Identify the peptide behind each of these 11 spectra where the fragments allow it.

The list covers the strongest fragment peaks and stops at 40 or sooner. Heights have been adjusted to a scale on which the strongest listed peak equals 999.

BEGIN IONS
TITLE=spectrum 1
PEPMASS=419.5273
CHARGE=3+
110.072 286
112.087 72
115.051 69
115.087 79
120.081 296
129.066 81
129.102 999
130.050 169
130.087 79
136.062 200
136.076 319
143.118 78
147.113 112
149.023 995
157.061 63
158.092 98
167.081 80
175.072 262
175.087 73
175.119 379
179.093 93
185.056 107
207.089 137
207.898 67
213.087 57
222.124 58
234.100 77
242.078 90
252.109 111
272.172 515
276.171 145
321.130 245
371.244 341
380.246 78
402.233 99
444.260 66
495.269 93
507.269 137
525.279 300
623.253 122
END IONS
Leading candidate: DSGVFKPSS[Phospho]PR (75%); else DSGVFKPS[Phospho]SPR (10%)
Positional isomers that this scan does not fully resolve.
Fragment ions, taking the likeliest candidate:
- Imm-R-NH3, 112.087
- Imm-F, 120.081
- y1-NH3, 158.092
- a2, 175.072
- y1, 175.119
- b2-H2O, 185.056
- b3-H2O, 242.078
- y2, 272.172
- y5-H3PO4, 525.279
- y5, 623.253

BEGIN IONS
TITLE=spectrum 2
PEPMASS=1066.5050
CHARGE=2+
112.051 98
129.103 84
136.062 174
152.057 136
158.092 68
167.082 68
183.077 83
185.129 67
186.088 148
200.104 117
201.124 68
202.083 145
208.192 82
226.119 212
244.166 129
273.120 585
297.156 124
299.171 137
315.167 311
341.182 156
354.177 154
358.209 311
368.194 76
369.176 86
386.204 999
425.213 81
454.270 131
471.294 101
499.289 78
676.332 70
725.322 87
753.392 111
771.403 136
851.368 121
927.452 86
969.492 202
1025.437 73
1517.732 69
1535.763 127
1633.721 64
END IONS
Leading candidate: ISNAIPSPQQASSPAGSQS[Phospho]PK (65%); else ISNAIPSPQQASSPAGS[Phospho]QSPK (15%); else ISNAIPSPQQASS[Phospho]PAGSQSPK (5%)
Positional isomers that this scan does not fully resolve.
Fragment ions, taking the likeliest candidate:
- y1-H2O, 129.103
- internal NA-CO, 158.092
- internal AI, 185.129
- internal NA, 186.088
- internal QA, 200.104
- b2, 201.124
- internal SN, 202.083
- internal PQ, 226.119
- y2, 244.166
- internal SNA, 273.120
- b3-H2O, 297.156
- internal NAI, 299.171
- b3, 315.167
- internal PQQ, 354.177
- a4, 358.209
- b4-H2O, 368.194
- b4-NH3, 369.176
- b4, 386.204
- internal PQQA, 425.213
- a5, 471.294
- b5, 499.289
- y14-H3PO4 2+, 676.332
- y14 2+, 725.322
- y8-H3PO4, 753.392
- y8, 851.368
- y10-H3PO4, 927.452
- y10, 1025.437
- y16, 1633.721

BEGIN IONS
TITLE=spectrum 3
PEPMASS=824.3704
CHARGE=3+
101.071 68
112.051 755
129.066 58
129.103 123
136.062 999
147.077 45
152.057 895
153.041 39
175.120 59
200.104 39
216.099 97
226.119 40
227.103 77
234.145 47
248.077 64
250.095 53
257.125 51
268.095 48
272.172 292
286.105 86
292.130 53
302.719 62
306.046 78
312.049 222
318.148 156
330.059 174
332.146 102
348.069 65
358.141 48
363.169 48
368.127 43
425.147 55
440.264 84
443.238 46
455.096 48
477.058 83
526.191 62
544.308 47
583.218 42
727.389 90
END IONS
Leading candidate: DSTAQTSAQVASSPAATAS[Phospho]NGNLNK (30%); else DSTAQTSAQVASSPAAT[Phospho]ASNGNLNK (15%); else DSTAQTSAQVASS[Phospho]PAATASNGNLNK (5%)
Positional isomers that this scan does not fully resolve.
Fragment ions, taking the likeliest candidate:
- Imm-Q, 101.071
- y1-H2O, 129.103
- b3-H2O, 286.105

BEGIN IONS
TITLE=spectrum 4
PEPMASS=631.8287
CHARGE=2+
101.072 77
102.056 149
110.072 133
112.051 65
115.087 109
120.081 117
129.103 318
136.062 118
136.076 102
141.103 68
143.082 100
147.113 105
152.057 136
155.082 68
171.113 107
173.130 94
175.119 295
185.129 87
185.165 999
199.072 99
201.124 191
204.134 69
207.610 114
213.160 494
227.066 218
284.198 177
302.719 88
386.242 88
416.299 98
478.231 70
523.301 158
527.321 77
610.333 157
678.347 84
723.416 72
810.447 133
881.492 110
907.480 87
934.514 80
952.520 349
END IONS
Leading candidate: VIAASISHS[Phospho]LGK (95%)
Modified residues: phosphorylation on S9
Chemical formula: C52H92N15O19P
Calculated monoisotopic mass: 1261.6432 Da
Explained intensity: 65%
Fragment ions:
- Imm-H, 110.072
- internal AA-CO, 115.087
- y1-H2O, 129.103
- internal AA, 143.082
- y1, 147.113
- internal LG, 171.113
- internal SI-CO, 173.130
- internal IA, 185.129
- a2, 185.165
- internal SI, 201.124
- y2, 204.134
- b2, 213.160
- b3, 284.198
- y4-H3PO4, 386.242
- y5-H3PO4, 523.301
- y6-H3PO4, 610.333
- y7-H3PO4, 723.416
- y8-H3PO4, 810.447
- y9-H3PO4, 881.492
- y10-H3PO4, 952.520

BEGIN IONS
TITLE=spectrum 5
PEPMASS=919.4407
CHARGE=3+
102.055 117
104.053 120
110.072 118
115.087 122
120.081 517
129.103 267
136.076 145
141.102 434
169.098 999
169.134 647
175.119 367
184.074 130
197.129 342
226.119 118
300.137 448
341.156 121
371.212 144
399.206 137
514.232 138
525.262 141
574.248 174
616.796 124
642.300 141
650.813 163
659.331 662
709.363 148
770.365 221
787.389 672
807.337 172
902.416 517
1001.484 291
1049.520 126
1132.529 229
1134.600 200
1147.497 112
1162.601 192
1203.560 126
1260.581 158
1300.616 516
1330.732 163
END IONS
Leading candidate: LGES[Phospho]PSRPWGIPVPAMVDQPQMQR (80%); else LGESPS[Phospho]RPWGIPVPAMVDQPQMQR (5%)
Positional isomers that this scan does not fully resolve.
Fragment ions, taking the likeliest candidate:
- Imm-E, 102.055
- Imm-M, 104.053
- internal PA-CO, 141.102
- internal PA, 169.098
- internal PV-CO, 169.134
- y1, 175.119
- internal PV, 197.129
- internal QP, 226.119
- internal PAM, 300.137
- internal VPAM, 399.206
- internal PAMVD, 514.232
- b10-H3PO4 2+, 525.262
- b10 2+, 574.248
- y5-NH3, 642.300
- y11 2+, 650.813
- y5, 659.331
- b7-H3PO4, 709.363
- y6-NH3, 770.365
- y6, 787.389
- b7, 807.337
- y7, 902.416
- y8, 1001.484
- b10-H3PO4, 1049.520
- y9, 1132.529
- b10, 1147.497
- b11-H3PO4, 1162.601
- y10, 1203.560
- b11, 1260.581
- y11, 1300.616

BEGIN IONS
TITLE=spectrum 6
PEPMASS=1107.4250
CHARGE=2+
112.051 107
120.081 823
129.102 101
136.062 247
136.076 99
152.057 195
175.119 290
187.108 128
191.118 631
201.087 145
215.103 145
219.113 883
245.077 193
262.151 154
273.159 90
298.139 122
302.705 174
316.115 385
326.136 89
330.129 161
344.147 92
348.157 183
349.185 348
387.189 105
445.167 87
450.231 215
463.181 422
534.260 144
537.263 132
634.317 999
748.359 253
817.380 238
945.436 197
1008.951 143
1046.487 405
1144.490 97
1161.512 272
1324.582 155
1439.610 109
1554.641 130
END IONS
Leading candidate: FAEDVDDYDTQS[Phospho]NPSTSSR (98%)
Modified residues: phosphorylation on S12
Chemical formula: C87H129N24O42P
Calculated monoisotopic mass: 2212.8434 Da
Explained intensity: 84%
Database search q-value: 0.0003
Fragment ions:
- Imm-F, 120.081
- Imm-Y, 136.076
- y1, 175.119
- internal DV-CO, 187.108
- a2, 191.118
- internal AE, 201.087
- internal DV, 215.103
- b2, 219.113
- internal ED, 245.077
- y2, 262.151
- internal AED, 316.115
- internal EDV-H2O, 326.136
- internal DVD, 330.129
- internal EDV, 344.147
- b3, 348.157
- y3, 349.185
- y4, 450.231
- b4, 463.181
- y5, 537.263
- y6, 634.317
- y7, 748.359
- y8-H3PO4, 817.380
- y9-H3PO4, 945.436
- y10-H3PO4, 1046.487
- y11-H3PO4, 1161.512
- y12-H3PO4, 1324.582
- y13-H3PO4, 1439.610
- y14-H3PO4, 1554.641

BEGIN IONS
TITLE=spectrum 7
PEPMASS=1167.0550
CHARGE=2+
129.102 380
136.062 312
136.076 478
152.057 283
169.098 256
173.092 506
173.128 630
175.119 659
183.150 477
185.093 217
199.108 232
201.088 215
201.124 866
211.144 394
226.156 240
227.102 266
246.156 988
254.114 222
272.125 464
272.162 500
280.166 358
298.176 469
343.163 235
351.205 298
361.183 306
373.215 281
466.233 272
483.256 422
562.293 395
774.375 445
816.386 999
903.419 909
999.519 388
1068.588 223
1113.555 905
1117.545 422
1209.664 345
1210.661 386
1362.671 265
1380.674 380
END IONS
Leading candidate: SIATPLSANPTS[Phospho]PISPTQEDAR (80%); else SIATPLSANPT[Phospho]SPISPTQEDAR (10%)
Positional isomers that this scan does not fully resolve.
Fragment ions, taking the likeliest candidate:
- internal AT, 173.092
- a2, 173.128
- y1, 175.119
- internal PL-CO, 183.150
- internal SP, 185.093
- internal TP, 199.108
- b2, 201.124
- internal PL, 211.144
- y2, 246.156
- b3, 272.162
- internal PLS-H2O, 280.166
- internal PLS, 298.176
- y3, 361.183
- internal PLSAN, 483.256
- y7, 816.386
- y8, 903.419
- y10, 1113.555
- y13-H3PO4, 1380.674

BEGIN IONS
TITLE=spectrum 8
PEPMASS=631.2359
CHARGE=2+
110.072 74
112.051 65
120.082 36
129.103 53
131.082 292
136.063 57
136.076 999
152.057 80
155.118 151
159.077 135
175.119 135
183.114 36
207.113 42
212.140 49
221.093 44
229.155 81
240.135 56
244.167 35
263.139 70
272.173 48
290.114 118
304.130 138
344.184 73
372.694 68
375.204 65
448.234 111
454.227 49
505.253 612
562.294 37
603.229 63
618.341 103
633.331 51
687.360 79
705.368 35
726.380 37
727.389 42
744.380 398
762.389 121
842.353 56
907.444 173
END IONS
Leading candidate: S[Phospho]AYGSIGGFS[Phospho]R (90%); else SAY[Phospho]GSIGGFS[Phospho]R (5%)
Positional isomers that this scan does not fully resolve.
Modified residues: phosphorylation on S1 and phosphorylation on S10
Chemical formula: C48H74N14O22P2
Calculated monoisotopic mass: 1260.4577 Da
Explained intensity: 51%
Fragment ions, taking the likeliest candidate:
- Imm-F, 120.082
- Imm-Y, 136.076
- y1, 175.119
- internal YG, 221.093
- b3-H3PO4, 304.130
- internal IGGF, 375.204
- y4-H3PO4, 448.234
- y5-H3PO4, 505.253
- y5, 603.229
- y6-H3PO4, 618.341
- y7-H3PO4, 705.368
- y8-H3PO4, 762.389
- y8-H2O, 842.353

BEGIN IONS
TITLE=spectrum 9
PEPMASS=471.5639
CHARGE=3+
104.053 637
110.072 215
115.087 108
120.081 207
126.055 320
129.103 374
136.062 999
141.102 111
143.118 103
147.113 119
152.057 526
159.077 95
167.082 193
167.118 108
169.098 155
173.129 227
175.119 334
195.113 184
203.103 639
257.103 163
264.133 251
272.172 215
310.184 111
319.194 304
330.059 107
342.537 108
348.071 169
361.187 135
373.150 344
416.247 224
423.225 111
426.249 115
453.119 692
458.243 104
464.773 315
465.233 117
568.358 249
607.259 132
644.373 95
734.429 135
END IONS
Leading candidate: ASMPPPPS[Phospho]PAKPR (99%)
Modified residues: phosphorylation on S8
Chemical formula: C59H98N17O19PS
Calculated monoisotopic mass: 1411.6683 Da
Explained intensity: 27%
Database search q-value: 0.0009
Fragment ions:
- Imm-M, 104.053
- b2, 159.077
- y1, 175.119
- y2, 272.172
- y6-H3PO4 2+, 319.194
- y8-H3PO4 2+, 416.247
- y9-H3PO4 2+, 464.773
- y8 2+, 465.233
- y5, 568.358
- y7-H3PO4, 734.429

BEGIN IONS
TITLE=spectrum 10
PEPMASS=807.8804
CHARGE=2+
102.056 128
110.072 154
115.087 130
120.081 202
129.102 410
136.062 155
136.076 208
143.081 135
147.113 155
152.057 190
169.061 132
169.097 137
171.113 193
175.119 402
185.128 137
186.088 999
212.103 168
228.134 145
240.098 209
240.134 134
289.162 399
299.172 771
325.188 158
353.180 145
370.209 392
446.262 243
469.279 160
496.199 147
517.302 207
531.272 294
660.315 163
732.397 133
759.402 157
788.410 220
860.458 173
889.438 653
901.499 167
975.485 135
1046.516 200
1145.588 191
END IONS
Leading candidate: S[Phospho]TSSASLLKEPAGMR (65%); else STSS[Phospho]ASLLKEPAGMR (5%); else STSSAS[Phospho]LLKEPAGMR (5%); else STS[Phospho]SASLLKEPAGMR (5%)
Positional isomers that this scan does not fully resolve.
Fragment ions, taking the likeliest candidate:
- Imm-E, 102.056
- y1, 175.119
- y5, 531.272
- y6, 660.315
- y7, 788.410
- y8, 901.499

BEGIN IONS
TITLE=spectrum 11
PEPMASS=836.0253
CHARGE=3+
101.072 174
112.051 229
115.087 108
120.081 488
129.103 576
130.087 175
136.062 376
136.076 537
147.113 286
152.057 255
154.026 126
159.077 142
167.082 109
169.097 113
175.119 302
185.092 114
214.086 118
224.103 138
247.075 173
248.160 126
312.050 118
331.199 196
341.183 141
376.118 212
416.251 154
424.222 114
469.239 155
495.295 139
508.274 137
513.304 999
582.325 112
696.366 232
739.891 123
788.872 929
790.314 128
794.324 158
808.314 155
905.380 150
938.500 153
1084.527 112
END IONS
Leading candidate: AST[Phospho]PDKQPPSSFM[Oxidation]LENS[Phospho]PPATK (85%)
Modified residues: phosphorylation on T3, oxidation on M13 and phosphorylation on S17
Chemical formula: C101H162N26O42P2S
Calculated monoisotopic mass: 2505.0536 Da
Explained intensity: 48%
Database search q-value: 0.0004
Fragment ions:
- Imm-Q, 101.072
- Imm-F, 120.081
- y1-H2O, 129.103
- y1-NH3, 130.087
- y1, 147.113
- b2, 159.077
- y2, 248.160
- internal PDK, 341.183
- y4, 416.251
- internal PDKQ, 469.239
- y5-H2O, 495.295
- y5, 513.304
- y6-H3PO4, 582.325
- y7-H3PO4, 696.366
- b7-H2O, 790.314
- b7, 808.314
- b8, 905.380
- y9-H3PO4, 938.500

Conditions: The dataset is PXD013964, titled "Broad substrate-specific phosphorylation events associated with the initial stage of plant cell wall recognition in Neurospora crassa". Organism: Neurospora crassa. Digestion protease: trypsin. Run on Q Exactive.